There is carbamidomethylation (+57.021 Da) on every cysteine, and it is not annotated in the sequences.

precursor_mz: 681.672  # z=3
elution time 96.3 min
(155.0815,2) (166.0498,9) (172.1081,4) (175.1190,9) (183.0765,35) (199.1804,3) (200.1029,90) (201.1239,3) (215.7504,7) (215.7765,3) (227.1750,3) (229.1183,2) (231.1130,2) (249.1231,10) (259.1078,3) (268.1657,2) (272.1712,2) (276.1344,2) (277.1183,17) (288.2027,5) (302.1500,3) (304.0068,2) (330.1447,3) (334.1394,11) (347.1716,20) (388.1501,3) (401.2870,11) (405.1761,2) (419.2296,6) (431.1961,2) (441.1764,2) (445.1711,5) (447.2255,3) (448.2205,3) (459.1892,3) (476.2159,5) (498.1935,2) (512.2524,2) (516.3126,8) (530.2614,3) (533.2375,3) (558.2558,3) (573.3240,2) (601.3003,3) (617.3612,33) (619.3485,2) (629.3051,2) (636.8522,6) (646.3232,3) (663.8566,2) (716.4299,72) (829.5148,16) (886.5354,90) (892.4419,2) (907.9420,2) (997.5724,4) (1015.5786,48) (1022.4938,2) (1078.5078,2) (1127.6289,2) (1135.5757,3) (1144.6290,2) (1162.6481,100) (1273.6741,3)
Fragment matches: 175.12 y1; 1078.51 y9; 907.94 y15++; 229.12 b2; 201.12 a2
Top candidate: EVLLEMIHSIQNSQDMR [60%]
Neutral mass: 2041.994 Da

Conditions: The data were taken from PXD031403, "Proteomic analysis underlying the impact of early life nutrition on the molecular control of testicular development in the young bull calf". The sample derives from Bos taurus. Sample conditions: material: testes parenchyma. enzyme=trypsin. MS instrument: Q Exactive | fragmentation: HCD.